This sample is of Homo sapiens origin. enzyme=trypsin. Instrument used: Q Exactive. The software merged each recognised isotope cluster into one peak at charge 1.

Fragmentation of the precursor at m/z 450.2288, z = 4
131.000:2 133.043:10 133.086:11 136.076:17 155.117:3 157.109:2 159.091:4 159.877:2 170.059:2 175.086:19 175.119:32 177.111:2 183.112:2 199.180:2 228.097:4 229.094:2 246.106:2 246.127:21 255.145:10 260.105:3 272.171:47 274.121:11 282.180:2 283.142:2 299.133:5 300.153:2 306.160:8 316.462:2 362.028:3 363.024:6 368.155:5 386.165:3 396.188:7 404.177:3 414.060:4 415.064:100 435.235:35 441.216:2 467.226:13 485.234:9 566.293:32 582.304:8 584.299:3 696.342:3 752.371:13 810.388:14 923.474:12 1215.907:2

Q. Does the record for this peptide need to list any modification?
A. Yes, record carbamidomethylation on C8.

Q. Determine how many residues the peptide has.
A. Length: 16 residues.

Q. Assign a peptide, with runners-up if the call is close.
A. SGTASVVC(cam)LLNNFYPR [99%]

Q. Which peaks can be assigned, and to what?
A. Imm-C(cam) (133.043); Imm-Y (136.076); y1-H2O+ (157.109); y1+ (175.119); b3-H2O+ (228.097); int. NN (229.094); b3+ (246.106); int. C(cam)L-CO (246.127); y2-NH3+ (255.145); int. VC(cam) (260.105); y2+ (272.171); int. C(cam)L (274.121); y4-NH3++ (283.142); b4-H2O+ (299.133); b5-H2O+ (386.165); b5+ (404.177); y3+ (435.235); b6-H2O+ (485.234); y4+ (582.304); b7-H2O+ (584.299); y5+ (696.342); y6+ (810.388); y7+ (923.474)